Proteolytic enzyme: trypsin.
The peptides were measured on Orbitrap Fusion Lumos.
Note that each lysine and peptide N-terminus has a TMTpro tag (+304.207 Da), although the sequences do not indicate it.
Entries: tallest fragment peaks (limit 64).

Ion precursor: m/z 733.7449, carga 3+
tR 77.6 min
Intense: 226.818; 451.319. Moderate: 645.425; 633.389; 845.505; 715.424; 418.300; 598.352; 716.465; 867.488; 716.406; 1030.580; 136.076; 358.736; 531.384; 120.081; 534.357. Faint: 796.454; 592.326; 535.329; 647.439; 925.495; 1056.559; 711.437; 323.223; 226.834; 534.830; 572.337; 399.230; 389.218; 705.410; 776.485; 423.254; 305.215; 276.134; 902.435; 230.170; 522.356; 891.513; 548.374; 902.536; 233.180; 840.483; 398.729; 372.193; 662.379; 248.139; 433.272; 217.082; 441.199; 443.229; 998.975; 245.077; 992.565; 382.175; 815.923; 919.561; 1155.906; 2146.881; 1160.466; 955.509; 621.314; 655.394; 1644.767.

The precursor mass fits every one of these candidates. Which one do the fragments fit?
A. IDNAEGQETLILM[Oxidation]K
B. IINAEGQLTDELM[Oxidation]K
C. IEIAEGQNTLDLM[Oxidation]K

B. Matches among the b and y ions: 4 for A, 13 for B and 4 for C.

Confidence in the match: 99%
Fragment assignments: 305.215 whole tag; 418.300 b1; 451.319 y1; 531.384 b2; 534.357 y2-CH4SO; 598.352 y2; 645.425 b3; 647.439 y3-CH4SO; 711.437 y3; 716.465 b4; 776.485 y4-CH4SO; 840.483 y4; 845.505 b5; 891.513 y5-CH4SO; 902.536 b6; 955.509 y5; 992.565 y6-CH4SO; 1030.580 b7; 1056.559 y6